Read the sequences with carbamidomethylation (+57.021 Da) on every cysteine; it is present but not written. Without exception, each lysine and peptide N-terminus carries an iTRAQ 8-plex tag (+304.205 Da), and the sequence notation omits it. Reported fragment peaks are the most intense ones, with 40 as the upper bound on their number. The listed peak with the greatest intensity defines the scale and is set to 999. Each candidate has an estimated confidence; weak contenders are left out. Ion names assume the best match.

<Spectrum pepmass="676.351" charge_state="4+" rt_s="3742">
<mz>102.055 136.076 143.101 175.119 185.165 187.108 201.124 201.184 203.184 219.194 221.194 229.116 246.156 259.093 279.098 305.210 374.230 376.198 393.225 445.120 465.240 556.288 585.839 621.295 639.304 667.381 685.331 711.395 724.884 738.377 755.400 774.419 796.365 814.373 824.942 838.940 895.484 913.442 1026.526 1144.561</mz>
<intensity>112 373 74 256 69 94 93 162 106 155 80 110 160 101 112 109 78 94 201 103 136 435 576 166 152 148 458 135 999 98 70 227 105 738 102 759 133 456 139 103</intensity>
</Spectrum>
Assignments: {"102.055": "imm. E", "136.076": "imm. Y", "175.119": "y1", "187.108": "int. SV", "201.124": "int. VE-28", "229.116": "int. VE", "246.156": "y2", "259.093": "int. EE", "279.098": "int. YD", "305.210": "intact tag", "376.198": "y3-17", "393.225": "y3", "465.240": "b1", "556.288": "y4", "585.839": "b5^2", "621.295": "b3-18", "639.304": "b3", "685.331": "y5", "711.395": "int. KYD", "724.884": "b7^2", "738.377": "b4", "774.419": "b8^2", "796.365": "y6-18", "814.373": "y6", "838.940": "b9^2", "895.484": "b10^2", "913.442": "y7", "1026.526": "y8"}
Call: CSSVKYDVEIVEEYFAR
Estimated probability: 99%
Modifications: only the fixed ones
Observed mass: 2701.375 Da

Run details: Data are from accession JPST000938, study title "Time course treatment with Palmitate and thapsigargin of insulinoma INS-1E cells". Source species: Rattus rattus. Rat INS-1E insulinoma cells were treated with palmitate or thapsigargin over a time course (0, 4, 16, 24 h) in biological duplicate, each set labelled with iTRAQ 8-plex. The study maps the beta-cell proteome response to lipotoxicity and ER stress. Sample conditions: material: INS-1E insulinoma cells; strain: INS-1E. Protein cleavage by trypsin. For these measurements the instrument was LTQ Orbitrap Velos and fragmentation was done by HCD.